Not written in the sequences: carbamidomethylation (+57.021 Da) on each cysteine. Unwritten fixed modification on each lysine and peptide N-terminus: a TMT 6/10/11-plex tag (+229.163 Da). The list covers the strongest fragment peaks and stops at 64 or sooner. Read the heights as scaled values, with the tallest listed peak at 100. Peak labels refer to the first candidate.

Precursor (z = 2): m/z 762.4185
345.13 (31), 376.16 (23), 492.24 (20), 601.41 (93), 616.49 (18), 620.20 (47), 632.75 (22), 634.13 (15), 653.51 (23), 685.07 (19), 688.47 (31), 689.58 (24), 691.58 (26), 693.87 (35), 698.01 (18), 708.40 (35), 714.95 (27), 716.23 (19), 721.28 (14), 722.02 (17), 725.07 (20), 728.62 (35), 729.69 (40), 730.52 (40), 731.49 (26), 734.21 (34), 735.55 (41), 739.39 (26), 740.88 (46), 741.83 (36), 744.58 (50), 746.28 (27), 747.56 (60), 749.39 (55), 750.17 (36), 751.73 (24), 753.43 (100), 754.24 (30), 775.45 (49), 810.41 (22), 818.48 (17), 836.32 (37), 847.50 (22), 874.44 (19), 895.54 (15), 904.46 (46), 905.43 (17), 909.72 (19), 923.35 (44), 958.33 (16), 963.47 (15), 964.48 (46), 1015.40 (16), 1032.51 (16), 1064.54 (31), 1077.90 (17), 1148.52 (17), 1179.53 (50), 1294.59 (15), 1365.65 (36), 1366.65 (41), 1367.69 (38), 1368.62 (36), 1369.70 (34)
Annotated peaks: {"376.16": "y1 +K", "601.41": "y3 +PQ", "688.47": "y4 +S", "775.45": "y5 +S", "904.46": "y6 +E", "1032.51": "y7 +Q", "1179.53": "y8 +F", "345.13": "b1 +D", "492.24": "b2 +F", "620.20": "b3 +Q", "749.39": "b4 +E", "836.32": "b5 +S", "923.35": "b6 +S", "1148.52": "b8 +PQ", "1015.40": "y7-NH3", "721.28": "a4", "753.43": "precursor-H2O²⁺", "905.43": "y6 M+1"}
Proposed sequence: DFQESSPQK - very strong, 99%
PTMs: only the fixed ones | Formula: C61[13C]8H108N14[15N]2O22 | Monoisotopic mass: 1522.8033 Da | Precursor mass error: +12.5 ppm | Matched intensity: 35% | Bond coverage: 7 of 8 | Protein match: Microtubule-associated protein 1A (MAP1A, P78559) | Location: 1757-1765 | Species: Homo sapiens | Observed mass: 1522.822 Da

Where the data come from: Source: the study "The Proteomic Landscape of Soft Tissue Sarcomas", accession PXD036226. The sample under study is from Homo sapiens. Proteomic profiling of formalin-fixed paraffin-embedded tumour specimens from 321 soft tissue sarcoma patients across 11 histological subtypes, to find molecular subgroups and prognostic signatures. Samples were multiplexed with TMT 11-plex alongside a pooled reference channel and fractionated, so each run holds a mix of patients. Conditions of this sample: material: formalin-fixed paraffin-embedded tumour tissue; clinical group: soft tissue sarcoma; mixed: 10 sarcoma patient samples plus pooled reference; fraction: high-pH fraction 04. Protease used: trypsin. Measured on Orbitrap Fusion Lumos (CID). Fragments were measured at unit resolution, so match them within 0.5 m/z.